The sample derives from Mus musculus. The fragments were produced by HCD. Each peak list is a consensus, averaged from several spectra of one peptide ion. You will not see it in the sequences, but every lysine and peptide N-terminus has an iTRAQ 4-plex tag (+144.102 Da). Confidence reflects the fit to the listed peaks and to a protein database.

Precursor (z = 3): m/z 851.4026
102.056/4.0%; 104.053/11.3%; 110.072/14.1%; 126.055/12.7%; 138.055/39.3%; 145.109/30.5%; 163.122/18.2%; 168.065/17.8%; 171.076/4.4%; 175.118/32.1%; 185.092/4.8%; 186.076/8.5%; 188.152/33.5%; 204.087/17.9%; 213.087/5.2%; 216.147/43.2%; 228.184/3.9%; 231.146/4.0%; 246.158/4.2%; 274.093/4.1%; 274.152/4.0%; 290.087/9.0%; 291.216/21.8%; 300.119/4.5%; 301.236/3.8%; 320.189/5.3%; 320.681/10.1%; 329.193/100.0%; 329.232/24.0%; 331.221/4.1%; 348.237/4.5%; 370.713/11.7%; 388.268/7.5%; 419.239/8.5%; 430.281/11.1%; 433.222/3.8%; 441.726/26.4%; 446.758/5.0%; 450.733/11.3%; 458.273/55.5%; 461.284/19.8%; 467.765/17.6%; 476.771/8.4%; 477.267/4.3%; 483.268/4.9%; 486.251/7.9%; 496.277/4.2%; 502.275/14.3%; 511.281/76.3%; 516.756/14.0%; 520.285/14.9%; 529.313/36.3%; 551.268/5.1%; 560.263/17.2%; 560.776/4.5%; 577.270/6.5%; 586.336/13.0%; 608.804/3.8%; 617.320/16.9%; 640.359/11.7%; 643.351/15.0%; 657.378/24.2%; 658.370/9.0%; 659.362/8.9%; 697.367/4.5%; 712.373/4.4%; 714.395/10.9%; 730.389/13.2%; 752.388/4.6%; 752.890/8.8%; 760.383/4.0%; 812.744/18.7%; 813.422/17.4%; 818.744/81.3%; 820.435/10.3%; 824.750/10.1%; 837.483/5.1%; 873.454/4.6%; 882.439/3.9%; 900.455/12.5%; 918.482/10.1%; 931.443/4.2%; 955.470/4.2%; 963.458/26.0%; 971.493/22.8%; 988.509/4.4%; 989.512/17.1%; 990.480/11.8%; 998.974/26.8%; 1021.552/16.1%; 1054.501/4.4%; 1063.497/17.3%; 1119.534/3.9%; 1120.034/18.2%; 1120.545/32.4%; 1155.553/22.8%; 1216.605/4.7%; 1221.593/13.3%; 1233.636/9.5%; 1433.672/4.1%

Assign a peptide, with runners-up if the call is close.
* ALEAGGSTSAMTPDSPPT(+79.97)PTQRR 99%

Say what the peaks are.
175.118 (y1); 331.221 (y2); 657.378 (y5); 329.193 (y5++); 516.756 (y8++); 1119.534 (y9); 560.263 (y9++); 216.147 (b1); 329.232 (b2); 458.273 (b3); 529.313 (b4); 586.336 (b5); 643.351 (b6); 730.389 (b7); 918.482 (b9); 989.512 (b10); 1120.545 (b11); 1221.593 (b12); 1433.672 (b14); 640.359 (y5-NH3); 320.189 (y5-H2O++); 320.681 (y5-NH3++); 370.713 (y6-H3PO4++); 837.483 (y7-H3PO4); 419.239 (y7-H3PO4++); 467.765 (y8-H3PO4++); 1021.552 (y9-H3PO4); 551.268 (y9-H2O++); 1233.636 (y11-H3PO4); 617.320 (y11-H3PO4++); 963.458 (y19-H3PO4++); 998.974 (y20-H3PO4++); 1063.497 (y21-H3PO4++); 1120.034 (y22-H3PO4++); 712.373 (b7-H2O); 813.422 (b8-H2O); 900.455 (b9-H2O); 971.493 (b10-H2O); 188.152 (a1); 301.236 (a2); 430.281 (a3); 818.744 (prec-H3PO4+++); 185.092 (internal-SP); 213.087 (internal-PD); 300.119 (internal-PDS); 483.268 (internal-PTQR); 102.056 (imm. E); 104.053 (imm. M); 145.109 (intact tag); 658.370 (y5 13C)

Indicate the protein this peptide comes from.
Interferon gamma receptor 1 (Ifngr1, P15261), residues 356 to 378.

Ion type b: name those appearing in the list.
b1, b2, b3, b4, b5, b6, b7, b9, b10, b11, b12 and b14.

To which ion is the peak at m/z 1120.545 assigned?
The ion b11 accounts for m/z 1120.545: the first 11 residues (ALEAGGSTSAM), charge 1+.